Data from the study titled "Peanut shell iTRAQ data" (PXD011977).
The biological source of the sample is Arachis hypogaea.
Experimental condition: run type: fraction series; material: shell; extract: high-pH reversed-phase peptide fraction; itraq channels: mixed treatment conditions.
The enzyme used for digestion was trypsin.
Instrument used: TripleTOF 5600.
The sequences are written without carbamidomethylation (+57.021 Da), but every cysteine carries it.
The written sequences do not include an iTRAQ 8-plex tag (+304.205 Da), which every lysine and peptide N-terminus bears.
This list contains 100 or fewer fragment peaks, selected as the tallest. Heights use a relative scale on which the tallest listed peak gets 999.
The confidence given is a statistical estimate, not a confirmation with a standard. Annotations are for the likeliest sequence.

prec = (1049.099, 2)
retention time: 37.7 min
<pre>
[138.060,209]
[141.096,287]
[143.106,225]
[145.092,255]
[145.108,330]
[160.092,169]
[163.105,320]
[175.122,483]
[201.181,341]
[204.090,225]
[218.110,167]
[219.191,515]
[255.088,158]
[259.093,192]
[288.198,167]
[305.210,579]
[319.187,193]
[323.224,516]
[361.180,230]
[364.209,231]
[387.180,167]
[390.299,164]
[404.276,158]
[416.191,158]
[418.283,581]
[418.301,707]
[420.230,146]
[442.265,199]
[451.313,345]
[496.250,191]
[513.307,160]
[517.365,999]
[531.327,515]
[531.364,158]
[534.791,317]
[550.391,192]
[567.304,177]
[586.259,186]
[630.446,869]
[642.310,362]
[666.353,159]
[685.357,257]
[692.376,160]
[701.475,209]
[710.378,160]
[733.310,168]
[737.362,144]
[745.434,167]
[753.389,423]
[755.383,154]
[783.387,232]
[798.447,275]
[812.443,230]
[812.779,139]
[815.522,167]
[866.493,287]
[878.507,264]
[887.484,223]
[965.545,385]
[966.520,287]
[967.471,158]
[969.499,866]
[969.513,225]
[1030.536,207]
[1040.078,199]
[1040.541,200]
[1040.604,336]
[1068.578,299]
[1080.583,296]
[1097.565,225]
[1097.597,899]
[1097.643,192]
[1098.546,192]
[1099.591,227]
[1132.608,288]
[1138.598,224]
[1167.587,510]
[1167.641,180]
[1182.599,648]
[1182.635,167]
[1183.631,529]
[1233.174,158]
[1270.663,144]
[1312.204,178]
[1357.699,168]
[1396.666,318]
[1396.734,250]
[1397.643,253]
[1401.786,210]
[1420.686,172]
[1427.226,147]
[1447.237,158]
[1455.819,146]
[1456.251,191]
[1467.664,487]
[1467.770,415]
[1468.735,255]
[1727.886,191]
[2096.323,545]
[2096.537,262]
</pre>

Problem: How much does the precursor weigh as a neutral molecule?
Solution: 2096.183 Da, i.e. (m/z − 1.00728) × 2.

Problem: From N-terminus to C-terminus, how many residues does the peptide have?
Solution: Its length is 17 residues.

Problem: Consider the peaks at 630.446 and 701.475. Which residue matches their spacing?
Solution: The separation is 71.029, consistent with alanine (A) at residue mass 71.037.

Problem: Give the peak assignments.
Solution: y1 +R at 175.122 | y4 +SYA at 496.250 | y6 +AV at 666.353 | y7 +S at 753.389 | y9 +LV at 965.545 | y10 +D at 1080.583 | y11 +S at 1167.587 | y13 +ND at 1396.666 | b1 +I at 418.301 | b2 +V at 517.365 | b3 +I at 630.446 | b4 +A at 701.475 | b5 +N at 815.522 | b8 +DSD at 1132.608 | a1 at 390.299 | p-H2O++ at 1040.078 | cleaved tag at 305.210

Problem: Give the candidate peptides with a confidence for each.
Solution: {"IVIANDSDLVSAVSYAR": "99%"}

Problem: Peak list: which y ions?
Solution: y1, y4, y6, y7, y9, y10, y11 and y13.

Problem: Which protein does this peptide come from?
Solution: CBS domain-containing protein (Ahy_B08g089189, A0A444XX19), residues 483 to 499; number of other genes with the same peptide: 1.

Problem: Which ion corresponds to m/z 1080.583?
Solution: The ion observed at m/z 1080.583 is y10. It represents the last 10 residues (DLVSAVSYAR), charge 1+.